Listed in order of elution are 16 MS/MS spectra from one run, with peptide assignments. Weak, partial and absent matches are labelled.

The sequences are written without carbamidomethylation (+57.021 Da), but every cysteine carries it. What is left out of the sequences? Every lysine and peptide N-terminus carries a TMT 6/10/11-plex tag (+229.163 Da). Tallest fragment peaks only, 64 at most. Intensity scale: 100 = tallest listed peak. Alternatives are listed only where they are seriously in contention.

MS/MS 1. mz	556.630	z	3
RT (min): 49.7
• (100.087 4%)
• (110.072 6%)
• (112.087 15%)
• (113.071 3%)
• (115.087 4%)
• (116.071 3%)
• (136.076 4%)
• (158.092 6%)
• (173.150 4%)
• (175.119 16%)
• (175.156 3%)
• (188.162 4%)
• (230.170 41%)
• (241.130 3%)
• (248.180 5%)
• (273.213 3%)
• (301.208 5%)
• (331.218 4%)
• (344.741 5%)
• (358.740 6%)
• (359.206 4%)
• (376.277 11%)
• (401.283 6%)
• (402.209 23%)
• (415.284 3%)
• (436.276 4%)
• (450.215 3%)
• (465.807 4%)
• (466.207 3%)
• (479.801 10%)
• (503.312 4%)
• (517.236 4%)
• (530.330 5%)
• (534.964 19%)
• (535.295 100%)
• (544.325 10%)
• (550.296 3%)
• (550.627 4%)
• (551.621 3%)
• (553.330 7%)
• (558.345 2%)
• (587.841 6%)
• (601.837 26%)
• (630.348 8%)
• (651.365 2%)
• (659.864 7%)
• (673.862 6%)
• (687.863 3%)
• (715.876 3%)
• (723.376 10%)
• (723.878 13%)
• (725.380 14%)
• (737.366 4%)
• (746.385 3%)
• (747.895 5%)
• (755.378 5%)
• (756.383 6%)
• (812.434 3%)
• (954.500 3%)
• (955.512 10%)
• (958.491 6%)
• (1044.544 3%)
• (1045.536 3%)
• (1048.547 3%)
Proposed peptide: EKIEEN[Deamidated]GSM[Oxidation]R, probability 0.99
Matched intensity: 54%
Bonds covered: 8 of 9
Annotated peaks:
prec-CH4SO+++ 535.295
whole tag 230.170
b6++ 601.837
y4-CH4SO 402.209
y1 175.119
immonium R-NH3 112.087
b4++ 479.801
b5++ 544.325
b7++ 630.348
y1-NH3 158.092
b8++ 673.862
b2++ 358.740
y5-CH4SO 517.236
prec-H2O+++ 550.627
a1 331.218
y4 466.207
b3++ 415.284

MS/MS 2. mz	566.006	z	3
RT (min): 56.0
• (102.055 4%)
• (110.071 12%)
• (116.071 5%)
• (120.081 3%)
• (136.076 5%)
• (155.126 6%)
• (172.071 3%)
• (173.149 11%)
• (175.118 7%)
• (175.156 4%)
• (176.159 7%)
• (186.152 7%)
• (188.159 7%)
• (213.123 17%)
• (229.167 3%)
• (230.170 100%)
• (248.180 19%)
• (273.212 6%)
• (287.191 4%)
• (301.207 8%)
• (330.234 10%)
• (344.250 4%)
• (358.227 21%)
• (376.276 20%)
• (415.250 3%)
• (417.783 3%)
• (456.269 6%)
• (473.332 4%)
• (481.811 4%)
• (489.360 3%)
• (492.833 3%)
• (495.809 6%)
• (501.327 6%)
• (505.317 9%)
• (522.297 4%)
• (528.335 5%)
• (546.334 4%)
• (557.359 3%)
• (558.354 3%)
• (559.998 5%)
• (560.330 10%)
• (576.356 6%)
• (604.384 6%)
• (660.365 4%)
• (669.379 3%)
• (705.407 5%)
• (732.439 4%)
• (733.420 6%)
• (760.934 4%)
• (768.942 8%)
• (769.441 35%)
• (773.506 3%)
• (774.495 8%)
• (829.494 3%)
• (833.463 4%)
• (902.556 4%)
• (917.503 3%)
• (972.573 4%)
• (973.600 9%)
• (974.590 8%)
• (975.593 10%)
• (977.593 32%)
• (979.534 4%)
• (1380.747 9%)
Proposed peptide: QKFQEAEK via the M+1 peak, probability 0.99
Matched intensity: 39%
Bonds covered: 6 of 7
Annotated peaks:
whole tag 230.170
b1 358.227
y1 376.276
b5++ 560.330
a1 330.234
y2 505.317
b4-NH3 973.600
y3 576.356
b4++ 495.809
prec-NH3+++ 559.998
y4 705.407
immonium E 102.055
b7++ 660.365
y5 833.463
y3-H2O 558.354
immonium F 120.081

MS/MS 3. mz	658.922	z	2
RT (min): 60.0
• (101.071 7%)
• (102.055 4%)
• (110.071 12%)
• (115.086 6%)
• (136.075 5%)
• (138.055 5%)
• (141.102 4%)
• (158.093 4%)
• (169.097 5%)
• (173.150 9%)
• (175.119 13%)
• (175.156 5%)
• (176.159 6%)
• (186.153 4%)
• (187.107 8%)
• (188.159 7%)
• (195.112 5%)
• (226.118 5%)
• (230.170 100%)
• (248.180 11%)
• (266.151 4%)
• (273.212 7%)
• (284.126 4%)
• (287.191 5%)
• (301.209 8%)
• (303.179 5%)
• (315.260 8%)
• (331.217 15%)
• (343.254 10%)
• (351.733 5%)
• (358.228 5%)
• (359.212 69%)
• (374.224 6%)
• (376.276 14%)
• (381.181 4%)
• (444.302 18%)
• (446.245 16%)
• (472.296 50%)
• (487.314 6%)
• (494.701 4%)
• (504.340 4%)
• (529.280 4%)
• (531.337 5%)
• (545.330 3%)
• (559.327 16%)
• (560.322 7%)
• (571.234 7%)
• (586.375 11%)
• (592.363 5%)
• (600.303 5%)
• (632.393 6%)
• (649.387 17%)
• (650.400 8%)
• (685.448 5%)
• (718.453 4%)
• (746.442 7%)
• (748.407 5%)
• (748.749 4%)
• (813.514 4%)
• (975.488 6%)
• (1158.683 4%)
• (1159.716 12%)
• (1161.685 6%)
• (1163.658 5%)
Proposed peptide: GSVLVQQK, probability 0.80
Annotated peaks:
whole tag 230.170
y1 376.276
b4 586.375
prec-NH3++ 650.400
immonium Q 101.071
b2 374.224
y3 632.393
y2-NH3 487.314
b1 287.191
b5 685.448
y2 504.340
b6 813.514

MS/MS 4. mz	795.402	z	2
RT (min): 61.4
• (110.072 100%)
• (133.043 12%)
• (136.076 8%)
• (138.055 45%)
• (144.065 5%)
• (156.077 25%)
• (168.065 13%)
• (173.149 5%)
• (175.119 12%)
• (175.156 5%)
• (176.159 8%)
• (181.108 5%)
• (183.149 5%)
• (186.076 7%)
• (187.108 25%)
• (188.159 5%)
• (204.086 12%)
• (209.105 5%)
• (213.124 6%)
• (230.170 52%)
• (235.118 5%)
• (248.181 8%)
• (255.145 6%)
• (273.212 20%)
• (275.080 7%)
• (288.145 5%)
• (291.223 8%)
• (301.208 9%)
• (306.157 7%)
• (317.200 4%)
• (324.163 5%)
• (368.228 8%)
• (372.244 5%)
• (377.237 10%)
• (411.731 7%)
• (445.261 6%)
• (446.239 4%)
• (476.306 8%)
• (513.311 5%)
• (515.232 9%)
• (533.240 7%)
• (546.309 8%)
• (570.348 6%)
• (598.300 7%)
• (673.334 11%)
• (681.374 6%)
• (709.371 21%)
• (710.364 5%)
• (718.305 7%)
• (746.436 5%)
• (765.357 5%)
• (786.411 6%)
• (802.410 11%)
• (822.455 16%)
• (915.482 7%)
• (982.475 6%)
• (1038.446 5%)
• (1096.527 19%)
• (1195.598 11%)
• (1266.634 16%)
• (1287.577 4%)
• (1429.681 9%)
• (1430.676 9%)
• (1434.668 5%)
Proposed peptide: SQTYICNVAHPA, probability 0.99
Matched intensity: 44%
Bonds covered: 9 of 11
Specificity: one end was not made by the enzyme
Annotated peaks:
immonium H 110.072
whole tag 230.170
y2 187.108
b4 709.371
b7 1096.527
b5 822.455
b9 1266.634
immonium C(cam) 133.043
b8 1195.598
b3 546.309
immonium Y 136.076
y3-H2O 306.157
a4 681.374
b2 445.261
y3 324.163
b1 317.200

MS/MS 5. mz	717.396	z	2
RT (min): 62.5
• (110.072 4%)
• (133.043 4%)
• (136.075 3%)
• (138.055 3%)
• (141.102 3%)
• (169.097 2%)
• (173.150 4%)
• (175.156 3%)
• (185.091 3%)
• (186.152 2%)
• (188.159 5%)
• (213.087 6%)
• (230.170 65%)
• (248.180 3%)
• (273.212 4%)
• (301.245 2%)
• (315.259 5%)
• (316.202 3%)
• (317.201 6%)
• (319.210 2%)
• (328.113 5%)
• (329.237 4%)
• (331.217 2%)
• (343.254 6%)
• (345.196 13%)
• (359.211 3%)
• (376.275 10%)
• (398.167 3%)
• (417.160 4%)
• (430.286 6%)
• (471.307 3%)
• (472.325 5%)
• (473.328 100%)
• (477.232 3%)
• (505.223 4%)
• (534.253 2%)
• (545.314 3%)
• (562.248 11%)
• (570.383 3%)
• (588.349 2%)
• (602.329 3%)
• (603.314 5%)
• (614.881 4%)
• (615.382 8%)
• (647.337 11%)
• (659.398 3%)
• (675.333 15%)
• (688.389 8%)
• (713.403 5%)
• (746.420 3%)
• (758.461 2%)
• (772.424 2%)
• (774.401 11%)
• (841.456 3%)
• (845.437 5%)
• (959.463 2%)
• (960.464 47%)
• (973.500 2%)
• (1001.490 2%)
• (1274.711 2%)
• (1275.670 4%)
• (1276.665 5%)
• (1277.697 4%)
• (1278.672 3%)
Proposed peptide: DCGIVADPK via the M+1 peak, probability 0.99
Matched intensity: 67%
Bonds covered: 8 of 8
Annotated peaks:
y2 473.328
whole tag 230.170
b7 960.464
b4 675.333
b1 345.196
a4 647.337
b3 562.248
b5 774.401
y1 376.275
a1 317.201
internal DP 213.087
b6 845.437
immonium C(cam) 133.043
b2 505.223
a2 477.232
y4 659.398
internal DP-CO 185.091
y5 758.461
y3 588.349
a3 534.253

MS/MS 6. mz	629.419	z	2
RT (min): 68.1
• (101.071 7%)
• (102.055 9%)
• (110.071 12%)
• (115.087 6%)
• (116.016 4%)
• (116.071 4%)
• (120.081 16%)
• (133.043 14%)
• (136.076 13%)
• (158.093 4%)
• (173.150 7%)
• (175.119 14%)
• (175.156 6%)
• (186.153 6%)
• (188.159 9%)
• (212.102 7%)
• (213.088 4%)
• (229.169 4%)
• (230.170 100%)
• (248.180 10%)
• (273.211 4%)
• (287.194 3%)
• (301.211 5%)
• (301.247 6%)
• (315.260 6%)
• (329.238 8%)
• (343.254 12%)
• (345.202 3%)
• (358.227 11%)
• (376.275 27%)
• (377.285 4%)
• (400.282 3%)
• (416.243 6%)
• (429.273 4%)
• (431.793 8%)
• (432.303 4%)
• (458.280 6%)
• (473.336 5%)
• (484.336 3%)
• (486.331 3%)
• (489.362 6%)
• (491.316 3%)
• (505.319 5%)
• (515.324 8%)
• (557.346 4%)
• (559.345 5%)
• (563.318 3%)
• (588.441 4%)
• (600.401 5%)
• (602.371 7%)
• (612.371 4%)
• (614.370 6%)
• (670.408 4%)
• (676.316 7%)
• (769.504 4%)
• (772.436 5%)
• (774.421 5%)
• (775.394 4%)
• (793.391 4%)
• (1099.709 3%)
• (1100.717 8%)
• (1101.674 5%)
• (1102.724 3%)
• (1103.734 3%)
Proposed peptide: QAAGIVIK, probability 0.65
Annotated peaks:
whole tag 230.170
y1 376.275
b1 358.227
immonium Q 101.071
y2 489.362
b5 670.408
b2 429.273

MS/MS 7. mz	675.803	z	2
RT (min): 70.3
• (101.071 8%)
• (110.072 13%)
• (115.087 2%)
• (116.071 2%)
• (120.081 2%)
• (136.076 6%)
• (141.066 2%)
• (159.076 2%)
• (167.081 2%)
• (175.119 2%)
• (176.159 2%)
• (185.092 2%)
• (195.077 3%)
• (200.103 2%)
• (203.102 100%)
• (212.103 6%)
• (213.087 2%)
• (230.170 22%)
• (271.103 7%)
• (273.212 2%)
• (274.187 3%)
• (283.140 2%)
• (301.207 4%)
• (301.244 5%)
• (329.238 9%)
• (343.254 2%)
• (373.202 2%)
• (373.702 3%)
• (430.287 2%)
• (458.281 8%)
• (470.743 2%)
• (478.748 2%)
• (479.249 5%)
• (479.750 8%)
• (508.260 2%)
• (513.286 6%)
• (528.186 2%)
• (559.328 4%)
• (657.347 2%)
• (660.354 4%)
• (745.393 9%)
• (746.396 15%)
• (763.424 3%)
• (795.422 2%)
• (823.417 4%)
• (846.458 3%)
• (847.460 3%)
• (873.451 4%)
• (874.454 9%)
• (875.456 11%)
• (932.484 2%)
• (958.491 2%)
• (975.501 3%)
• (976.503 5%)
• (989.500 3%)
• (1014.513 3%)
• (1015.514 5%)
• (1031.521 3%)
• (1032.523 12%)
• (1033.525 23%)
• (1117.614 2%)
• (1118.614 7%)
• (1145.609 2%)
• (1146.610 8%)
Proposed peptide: APDFYPCHD, probability 0.60
Annotated peaks:
whole tag 230.170
immonium H 110.072
y2 271.103
b3 513.286
immonium Y 136.076
b4 660.354
b1 301.207
b5 823.417
a5 795.422
y4 528.186
immonium F 120.081
a1 273.212

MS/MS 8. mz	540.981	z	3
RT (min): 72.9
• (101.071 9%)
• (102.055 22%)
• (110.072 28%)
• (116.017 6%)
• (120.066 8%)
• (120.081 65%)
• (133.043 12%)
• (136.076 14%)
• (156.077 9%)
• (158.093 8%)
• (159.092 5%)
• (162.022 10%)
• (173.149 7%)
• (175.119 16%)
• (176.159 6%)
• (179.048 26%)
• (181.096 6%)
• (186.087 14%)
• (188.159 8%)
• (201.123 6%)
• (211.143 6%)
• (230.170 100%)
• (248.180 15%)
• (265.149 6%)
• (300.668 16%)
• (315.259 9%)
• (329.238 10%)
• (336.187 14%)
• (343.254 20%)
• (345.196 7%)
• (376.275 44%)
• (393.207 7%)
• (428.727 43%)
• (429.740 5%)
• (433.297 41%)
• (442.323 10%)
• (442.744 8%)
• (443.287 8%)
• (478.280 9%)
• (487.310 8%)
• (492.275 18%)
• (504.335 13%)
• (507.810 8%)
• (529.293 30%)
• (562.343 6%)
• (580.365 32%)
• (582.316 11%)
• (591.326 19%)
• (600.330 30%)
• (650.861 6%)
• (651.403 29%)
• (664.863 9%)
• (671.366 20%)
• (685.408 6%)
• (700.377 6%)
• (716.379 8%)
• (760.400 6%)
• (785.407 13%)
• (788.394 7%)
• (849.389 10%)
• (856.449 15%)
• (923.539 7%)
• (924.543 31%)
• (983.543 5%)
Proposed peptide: GGGQAANALAFGK via the M+1 peak, probability 0.99
Matched intensity: 43%
Bonds covered: 9 of 12
Annotated peaks:
whole tag 230.170
immonium F 120.081
y1 376.275
y2 433.297
y3 580.365
b4 529.293
b5 600.330
y4 651.403
b6 671.366
b8 856.449
b7 785.407
b5-H2O 582.316
immonium Q 101.071

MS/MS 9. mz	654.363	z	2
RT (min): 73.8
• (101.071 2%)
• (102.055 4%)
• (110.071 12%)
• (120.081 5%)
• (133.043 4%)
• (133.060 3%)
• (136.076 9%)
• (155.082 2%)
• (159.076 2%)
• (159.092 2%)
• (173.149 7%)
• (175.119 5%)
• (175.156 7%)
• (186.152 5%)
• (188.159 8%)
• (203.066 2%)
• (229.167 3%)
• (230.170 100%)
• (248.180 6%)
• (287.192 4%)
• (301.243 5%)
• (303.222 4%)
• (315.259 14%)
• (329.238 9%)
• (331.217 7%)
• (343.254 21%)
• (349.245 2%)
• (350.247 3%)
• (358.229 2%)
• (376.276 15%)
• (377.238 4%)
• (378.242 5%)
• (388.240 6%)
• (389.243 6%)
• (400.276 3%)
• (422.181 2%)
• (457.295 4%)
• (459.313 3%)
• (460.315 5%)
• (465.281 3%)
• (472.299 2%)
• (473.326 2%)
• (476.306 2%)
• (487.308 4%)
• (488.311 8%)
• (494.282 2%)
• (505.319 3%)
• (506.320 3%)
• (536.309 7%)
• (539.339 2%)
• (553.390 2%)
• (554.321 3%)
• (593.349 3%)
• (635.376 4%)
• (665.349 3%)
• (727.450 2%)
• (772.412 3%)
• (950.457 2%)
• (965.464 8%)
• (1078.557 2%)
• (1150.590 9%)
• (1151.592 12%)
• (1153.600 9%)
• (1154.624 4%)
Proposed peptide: IGGWECK, probability 0.98
Matched intensity: 45%
Bonds covered: 6 of 6
Specificity: one end was not made by the enzyme
Annotated peaks:
whole tag 230.170
b1 343.254
y1 376.276
a1 315.259
y6 965.464
y2 536.309
immonium C(cam) 133.043
b3 457.295
immonium E 102.055
y3 665.349
b2 400.276
b5 772.412
immonium W 159.092

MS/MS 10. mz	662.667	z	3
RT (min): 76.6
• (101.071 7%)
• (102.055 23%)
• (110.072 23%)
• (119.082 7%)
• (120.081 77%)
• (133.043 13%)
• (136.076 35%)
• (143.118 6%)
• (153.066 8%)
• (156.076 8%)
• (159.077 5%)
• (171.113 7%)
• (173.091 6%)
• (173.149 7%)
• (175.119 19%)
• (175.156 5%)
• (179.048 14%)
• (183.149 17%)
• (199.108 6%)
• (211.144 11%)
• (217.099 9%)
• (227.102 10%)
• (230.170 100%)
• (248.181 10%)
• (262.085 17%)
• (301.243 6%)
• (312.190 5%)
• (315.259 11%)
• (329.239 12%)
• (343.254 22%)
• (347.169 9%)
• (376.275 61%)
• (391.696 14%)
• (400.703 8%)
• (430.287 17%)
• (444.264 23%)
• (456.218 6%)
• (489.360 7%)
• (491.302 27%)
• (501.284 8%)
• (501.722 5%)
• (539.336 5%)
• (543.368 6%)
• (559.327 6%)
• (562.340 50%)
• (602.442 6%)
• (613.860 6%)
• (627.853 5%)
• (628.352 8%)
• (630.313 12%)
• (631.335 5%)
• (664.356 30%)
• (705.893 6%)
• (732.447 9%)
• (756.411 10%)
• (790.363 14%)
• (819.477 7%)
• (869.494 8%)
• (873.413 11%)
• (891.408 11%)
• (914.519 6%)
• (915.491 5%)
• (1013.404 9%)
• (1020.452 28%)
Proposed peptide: VN[Deamidated]GECTEFSAVADK, probability 0.99
Matched intensity: 49%
Bonds covered: 11 of 13
Annotated peaks:
whole tag 230.170
immonium F 120.081
y1 376.275
y3 562.340
b7 1020.452
y2 491.302
immonium E 102.055
b2 444.264
b5 790.363
immonium C(cam) 133.043
b1 329.239
b6 891.408
y5 732.447
b3 501.284
y6 819.477
a1 301.243

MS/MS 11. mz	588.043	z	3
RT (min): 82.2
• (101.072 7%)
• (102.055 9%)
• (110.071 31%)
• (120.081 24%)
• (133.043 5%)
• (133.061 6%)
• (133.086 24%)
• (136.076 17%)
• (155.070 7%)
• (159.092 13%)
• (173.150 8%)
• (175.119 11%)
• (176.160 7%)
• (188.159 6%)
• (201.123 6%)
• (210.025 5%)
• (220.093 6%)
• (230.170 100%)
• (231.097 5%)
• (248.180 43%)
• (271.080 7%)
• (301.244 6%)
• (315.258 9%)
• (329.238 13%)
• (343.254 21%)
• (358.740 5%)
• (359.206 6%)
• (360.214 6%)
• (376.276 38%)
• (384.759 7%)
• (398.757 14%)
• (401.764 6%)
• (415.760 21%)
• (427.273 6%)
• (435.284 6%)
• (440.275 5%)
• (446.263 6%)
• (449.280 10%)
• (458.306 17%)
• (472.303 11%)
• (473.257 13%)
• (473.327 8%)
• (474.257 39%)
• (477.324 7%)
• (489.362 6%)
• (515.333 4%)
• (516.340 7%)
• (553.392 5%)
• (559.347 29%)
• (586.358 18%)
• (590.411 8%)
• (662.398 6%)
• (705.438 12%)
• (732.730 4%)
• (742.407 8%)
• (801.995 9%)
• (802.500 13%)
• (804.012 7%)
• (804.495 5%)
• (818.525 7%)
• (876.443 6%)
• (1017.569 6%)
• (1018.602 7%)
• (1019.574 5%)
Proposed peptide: IISTTTLNKRR via the M+1 peak, probability 0.80
Annotated peaks:
whole tag 230.170
b1 343.254
y5++ 458.306
y1 175.119
a1 315.258
y4++ 401.764

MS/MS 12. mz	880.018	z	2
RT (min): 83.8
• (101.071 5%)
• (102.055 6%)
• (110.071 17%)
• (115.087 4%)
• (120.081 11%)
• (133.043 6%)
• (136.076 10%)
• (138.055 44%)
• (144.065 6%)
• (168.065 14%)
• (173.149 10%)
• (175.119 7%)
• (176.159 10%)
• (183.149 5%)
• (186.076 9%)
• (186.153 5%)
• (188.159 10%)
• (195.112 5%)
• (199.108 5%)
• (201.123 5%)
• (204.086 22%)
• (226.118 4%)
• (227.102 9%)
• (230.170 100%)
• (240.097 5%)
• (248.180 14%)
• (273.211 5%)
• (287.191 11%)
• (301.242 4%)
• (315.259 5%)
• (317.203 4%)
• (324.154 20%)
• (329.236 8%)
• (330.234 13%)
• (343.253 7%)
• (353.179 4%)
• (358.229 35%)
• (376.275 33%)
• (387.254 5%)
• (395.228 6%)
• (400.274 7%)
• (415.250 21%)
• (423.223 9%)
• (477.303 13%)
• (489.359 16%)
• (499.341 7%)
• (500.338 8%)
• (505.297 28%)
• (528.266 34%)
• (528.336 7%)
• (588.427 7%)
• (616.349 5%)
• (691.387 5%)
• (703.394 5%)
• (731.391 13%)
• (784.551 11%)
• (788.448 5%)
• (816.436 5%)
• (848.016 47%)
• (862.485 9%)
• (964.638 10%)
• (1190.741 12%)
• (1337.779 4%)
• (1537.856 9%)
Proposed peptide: QFPEPM[Oxidation]PVVLK, probability 0.98
Matched intensity: 48%
Bonds covered: 7 of 10
Annotated peaks:
whole tag 230.170
prec-CH4SO++ 848.016
b1 358.229
y1 376.275
b2 505.297
internal PEP 324.154
y2 489.359
a1 330.234
a2 477.303
b4 731.391
y9-CH4SO 1190.741
y5 784.551
immonium F 120.081
y7-CH4SO 964.638
y3 588.427
immonium E 102.055
a4 703.394
immonium Q 101.071

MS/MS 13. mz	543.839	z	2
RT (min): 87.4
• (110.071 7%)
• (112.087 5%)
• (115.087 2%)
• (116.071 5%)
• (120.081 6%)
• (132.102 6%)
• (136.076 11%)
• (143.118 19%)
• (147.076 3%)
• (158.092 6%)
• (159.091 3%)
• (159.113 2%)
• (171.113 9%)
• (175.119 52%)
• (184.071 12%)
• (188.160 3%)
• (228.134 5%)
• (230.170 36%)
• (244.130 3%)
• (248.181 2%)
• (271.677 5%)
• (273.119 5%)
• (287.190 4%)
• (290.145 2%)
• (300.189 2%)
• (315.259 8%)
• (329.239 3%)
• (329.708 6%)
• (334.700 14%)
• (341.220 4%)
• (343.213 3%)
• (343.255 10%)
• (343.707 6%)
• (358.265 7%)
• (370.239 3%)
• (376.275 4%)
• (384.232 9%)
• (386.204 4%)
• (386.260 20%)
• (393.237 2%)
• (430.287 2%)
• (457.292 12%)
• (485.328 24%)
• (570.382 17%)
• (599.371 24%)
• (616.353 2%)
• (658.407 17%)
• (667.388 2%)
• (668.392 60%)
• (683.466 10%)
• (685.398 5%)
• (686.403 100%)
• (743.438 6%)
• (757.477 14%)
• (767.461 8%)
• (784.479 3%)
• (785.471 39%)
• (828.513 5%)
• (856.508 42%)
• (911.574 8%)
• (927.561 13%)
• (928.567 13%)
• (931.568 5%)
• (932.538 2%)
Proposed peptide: GVVGGSVAVL, probability 0.99
Matched intensity: 58%
Bonds covered: 8 of 9
Specificity: one end was not made by the enzyme
Annotated peaks:
b6 686.403
b6-H2O 668.392
b8 856.508
b7 785.471
whole tag 230.170
b3 485.328
b5 599.371
b2 386.260
internal VA-CO 143.118
a6 658.407
a7 757.477
internal VA 171.113
b7-H2O 767.461
a2 358.265
y1 132.102
a8 828.513
b1 287.190
internal GSV 244.130

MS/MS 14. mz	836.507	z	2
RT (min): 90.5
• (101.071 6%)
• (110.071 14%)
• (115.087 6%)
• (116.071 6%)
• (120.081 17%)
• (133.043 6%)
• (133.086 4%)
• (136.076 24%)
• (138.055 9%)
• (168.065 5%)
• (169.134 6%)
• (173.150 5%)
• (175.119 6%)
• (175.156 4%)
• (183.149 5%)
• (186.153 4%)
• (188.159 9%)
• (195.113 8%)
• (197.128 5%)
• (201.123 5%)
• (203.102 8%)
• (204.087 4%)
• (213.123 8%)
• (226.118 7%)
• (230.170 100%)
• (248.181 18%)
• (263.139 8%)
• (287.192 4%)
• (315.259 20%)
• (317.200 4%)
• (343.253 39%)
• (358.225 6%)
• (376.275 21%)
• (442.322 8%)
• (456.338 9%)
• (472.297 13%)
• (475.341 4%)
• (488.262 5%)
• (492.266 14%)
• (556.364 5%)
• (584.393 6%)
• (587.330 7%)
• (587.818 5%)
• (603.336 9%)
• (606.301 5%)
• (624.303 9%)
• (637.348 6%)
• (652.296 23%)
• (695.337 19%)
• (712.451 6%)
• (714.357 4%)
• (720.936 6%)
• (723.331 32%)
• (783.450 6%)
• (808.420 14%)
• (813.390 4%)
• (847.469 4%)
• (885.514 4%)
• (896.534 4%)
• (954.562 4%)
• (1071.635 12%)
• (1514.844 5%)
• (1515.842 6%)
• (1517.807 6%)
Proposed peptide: LIQQIEENVK, probability 0.99
Matched intensity: 32%
Bonds covered: 7 of 9
Annotated peaks:
whole tag 230.170
b1 343.253
y1 376.275
a1 315.259
b2 456.338
immonium Q 101.071
b4 712.451
b3 584.393
y5 847.469
y2 475.341

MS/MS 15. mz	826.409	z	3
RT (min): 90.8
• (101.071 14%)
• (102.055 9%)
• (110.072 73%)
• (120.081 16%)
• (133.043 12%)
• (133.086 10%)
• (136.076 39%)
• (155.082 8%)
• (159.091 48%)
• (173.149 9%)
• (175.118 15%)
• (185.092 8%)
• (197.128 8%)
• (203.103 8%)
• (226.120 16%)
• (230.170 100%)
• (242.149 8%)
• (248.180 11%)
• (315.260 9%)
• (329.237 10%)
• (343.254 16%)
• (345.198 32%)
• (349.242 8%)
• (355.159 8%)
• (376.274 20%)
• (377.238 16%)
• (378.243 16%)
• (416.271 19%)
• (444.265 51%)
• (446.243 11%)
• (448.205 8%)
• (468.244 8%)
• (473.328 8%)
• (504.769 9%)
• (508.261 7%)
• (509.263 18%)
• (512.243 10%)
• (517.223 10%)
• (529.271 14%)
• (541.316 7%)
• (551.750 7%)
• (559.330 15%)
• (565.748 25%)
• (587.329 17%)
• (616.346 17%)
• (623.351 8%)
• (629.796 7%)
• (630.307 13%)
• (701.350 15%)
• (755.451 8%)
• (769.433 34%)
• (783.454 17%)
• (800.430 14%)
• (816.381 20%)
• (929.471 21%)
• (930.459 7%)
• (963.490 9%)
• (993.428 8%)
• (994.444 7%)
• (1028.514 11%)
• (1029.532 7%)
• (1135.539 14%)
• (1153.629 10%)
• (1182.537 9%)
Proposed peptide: TDLGPSYN[Deamidated]GWQVLDATPQER, probability 0.90
Matched intensity: 38%
Bonds covered: 11 of 19
Annotated peaks:
whole tag 230.170
immonium W 159.091
immonium Y 136.076
y8 929.471
y7 816.381
b4 616.346
b3 559.330
y6 701.350
y1 175.118
b9 1135.539
immonium Q 101.071
y4 529.271
b6 800.430
b2 446.243
y4-NH3 512.243
immonium E 102.055
b7 963.490
internal PQE 355.159
b3-H2O 541.316

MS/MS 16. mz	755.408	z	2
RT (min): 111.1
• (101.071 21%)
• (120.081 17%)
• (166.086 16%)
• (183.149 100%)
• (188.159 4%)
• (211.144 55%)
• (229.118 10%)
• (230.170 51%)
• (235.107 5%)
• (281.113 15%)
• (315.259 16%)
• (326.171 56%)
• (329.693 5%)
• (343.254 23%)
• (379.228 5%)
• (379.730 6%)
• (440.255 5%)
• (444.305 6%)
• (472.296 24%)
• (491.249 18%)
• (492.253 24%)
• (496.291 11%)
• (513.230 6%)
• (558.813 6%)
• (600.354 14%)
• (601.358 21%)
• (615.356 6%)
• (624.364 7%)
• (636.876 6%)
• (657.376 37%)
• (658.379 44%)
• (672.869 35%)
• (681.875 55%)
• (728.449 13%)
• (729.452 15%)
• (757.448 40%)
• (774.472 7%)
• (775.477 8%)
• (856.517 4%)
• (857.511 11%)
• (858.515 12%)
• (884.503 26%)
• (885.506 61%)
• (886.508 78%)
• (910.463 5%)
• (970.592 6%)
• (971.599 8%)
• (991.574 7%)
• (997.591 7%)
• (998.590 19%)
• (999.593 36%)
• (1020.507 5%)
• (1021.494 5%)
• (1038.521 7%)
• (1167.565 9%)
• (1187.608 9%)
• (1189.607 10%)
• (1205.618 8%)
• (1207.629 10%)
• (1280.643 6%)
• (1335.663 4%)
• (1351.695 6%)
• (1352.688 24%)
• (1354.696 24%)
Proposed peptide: LEQGVQLPLDF with a sodium ion in place of a proton (+21.982 Da) (unlocalised), probability 0.90
Annotated peaks:
whole tag 230.170
b4 657.376
b6 884.503
b2 472.296
b1 343.254
immonium Q 101.071
immonium F 120.081
y1 166.086
a1 315.259
b3 600.354
y10 1167.565
y9 1038.521
b7 997.591
a2 444.305
y4 513.230
y9-NH3 1021.494
y9-H2O 1020.507
y8 910.463

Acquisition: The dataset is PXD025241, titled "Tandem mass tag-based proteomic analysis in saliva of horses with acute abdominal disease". The sample derives from Equus caballus. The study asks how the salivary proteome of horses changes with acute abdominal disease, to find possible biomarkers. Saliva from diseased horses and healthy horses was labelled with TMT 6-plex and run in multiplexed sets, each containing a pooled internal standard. Sample details: material: saliva; mixed conditions: acute abdominal disease and healthy horses with pooled internal standard. Protease: trypsin. Data acquired on Q Exactive Plus.